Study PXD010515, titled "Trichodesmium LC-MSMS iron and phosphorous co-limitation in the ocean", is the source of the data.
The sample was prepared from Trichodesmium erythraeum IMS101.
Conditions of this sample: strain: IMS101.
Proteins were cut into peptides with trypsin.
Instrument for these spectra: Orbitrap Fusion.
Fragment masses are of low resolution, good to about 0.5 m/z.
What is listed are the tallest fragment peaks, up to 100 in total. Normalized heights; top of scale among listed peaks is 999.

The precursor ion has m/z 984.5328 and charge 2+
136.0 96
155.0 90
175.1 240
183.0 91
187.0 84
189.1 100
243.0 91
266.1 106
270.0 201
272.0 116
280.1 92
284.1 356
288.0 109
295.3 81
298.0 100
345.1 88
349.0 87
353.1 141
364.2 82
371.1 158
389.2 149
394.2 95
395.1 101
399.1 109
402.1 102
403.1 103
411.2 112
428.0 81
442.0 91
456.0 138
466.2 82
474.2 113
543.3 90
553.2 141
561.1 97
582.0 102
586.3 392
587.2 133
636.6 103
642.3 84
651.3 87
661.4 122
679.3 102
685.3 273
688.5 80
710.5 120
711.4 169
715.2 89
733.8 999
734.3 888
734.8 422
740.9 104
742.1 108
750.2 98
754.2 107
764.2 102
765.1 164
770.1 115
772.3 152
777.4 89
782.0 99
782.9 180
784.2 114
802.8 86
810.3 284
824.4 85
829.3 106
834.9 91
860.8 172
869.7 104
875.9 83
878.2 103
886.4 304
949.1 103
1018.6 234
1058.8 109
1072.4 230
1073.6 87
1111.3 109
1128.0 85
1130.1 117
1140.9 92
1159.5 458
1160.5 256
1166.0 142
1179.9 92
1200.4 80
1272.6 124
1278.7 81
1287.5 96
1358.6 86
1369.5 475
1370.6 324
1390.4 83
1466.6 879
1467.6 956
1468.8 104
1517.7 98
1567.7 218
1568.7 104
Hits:
* ISTVTPPISWGQDLQGLR (secure, 99%)
Mods: none; Formula: C88H142N24O27; Theoretical neutral mass: 1967.0476 Da; Precursor error: +1.7 ppm; Matched intensity: 38%; Protein: Nitroreductase domain-containing protein (Tery_4337, Q10WP5); Protein positions: 324-341; Organism: Trichodesmium erythraeum; Precursor neutral mass: 1967.051 Da; Stretches of unproven order: I1-V4, Q12-D13, L14-Q15
Matched peaks: {"733.8": "y13++", "1466.6": "y13", "1369.5": "y12", "1159.5": "y10", "586.3": "y5", "284.1": "b3-H2O", "1370.6": "y12 M+1", "886.4": "y8", "685.3": "y12++", "1160.5": "y10 M+1", "175.1": "y1", "1072.4": "y9", "1567.7": "y14", "587.2": "y5 M+1", "1272.6": "y11", "474.2": "a5", "288.0": "y2", "829.3": "y7", "1568.7": "y14 M+1", "183.0": "b2-H2O", "345.1": "y3", "1073.6": "y9 M+1"}